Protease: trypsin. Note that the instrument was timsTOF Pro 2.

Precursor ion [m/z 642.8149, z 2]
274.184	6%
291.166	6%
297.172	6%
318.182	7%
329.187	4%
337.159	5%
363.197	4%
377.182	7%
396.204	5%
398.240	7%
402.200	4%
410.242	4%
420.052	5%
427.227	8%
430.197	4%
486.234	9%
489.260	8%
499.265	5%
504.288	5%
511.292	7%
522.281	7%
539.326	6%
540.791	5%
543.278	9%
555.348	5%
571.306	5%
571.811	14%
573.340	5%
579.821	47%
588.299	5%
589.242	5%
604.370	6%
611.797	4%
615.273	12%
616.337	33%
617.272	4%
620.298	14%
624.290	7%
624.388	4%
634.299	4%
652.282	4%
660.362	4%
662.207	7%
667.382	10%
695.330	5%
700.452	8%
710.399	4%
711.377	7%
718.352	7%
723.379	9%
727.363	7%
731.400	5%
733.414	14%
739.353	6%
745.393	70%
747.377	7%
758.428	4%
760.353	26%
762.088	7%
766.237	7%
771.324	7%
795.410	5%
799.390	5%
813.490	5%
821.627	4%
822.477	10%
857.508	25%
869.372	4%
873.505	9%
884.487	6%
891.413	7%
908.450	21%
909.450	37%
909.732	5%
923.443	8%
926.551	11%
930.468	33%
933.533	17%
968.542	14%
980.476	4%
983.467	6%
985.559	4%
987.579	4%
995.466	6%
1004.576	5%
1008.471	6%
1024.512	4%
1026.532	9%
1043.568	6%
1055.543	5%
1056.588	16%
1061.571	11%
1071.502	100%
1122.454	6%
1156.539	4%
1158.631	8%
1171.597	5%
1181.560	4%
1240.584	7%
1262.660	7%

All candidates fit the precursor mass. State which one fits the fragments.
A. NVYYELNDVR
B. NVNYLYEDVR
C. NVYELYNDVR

The answer is A, NVYYELNDVR. Matched b and y fragment ions: 6 for A, 2 for B and 4 for C.

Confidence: firm, 99%
Peak assignments:
m/z 274.184: y2
m/z 377.182: b3
m/z 486.234: y4-NH3
m/z 616.337: y5
m/z 634.299: prec-NH3++
m/z 727.363: y6-H2O
m/z 745.393: y6
m/z 891.413: y7-NH3
m/z 908.450: y7
m/z 1071.502: y8